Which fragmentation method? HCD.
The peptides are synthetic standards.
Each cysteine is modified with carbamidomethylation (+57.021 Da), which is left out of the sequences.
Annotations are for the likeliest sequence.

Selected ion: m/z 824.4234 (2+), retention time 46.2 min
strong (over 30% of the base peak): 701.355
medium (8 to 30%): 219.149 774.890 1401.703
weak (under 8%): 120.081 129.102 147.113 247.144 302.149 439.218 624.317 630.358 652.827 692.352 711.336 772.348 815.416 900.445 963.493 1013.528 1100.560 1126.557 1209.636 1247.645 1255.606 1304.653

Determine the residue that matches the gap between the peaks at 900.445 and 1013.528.
Delta = 113.083; match: leucine or isoleucine (L/I) (residue mass 113.084).

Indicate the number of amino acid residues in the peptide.
A total of 14 residues.

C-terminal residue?
It is lysine (K).

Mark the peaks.
147.113 y1+ +K, 439.218 y3+ +YE, 772.348 y6+ +AFD, 900.445 y7+ +K, 1013.528 y8+ +I, 1100.560 y9+ +S, 624.317 y10++ +F, 1304.653 y11+ +G, 652.827 y11++, 1401.703 y12+ +P, 701.355 y12++, 774.890 y13++ +F, 247.144 b2+ +VF, 1209.636 b11+, 129.102 y1-H2O+, 692.352 y12-H2O++, 219.149 a2+, 815.416 precursor-H2O++, 302.149 internal FPG, 630.358 internal PGFSIK, 120.081 imm F

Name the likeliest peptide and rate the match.
VFPGFSIKAFDYEK (very high, 99%)

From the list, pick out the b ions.
b2 and b11.

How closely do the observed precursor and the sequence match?
The error is -1.3 ppm, given a calculated m/z of 824.4245.

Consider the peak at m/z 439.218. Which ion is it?
m/z 439.218 represents y3+, namely the last 3 residues (YEK), charge 1+.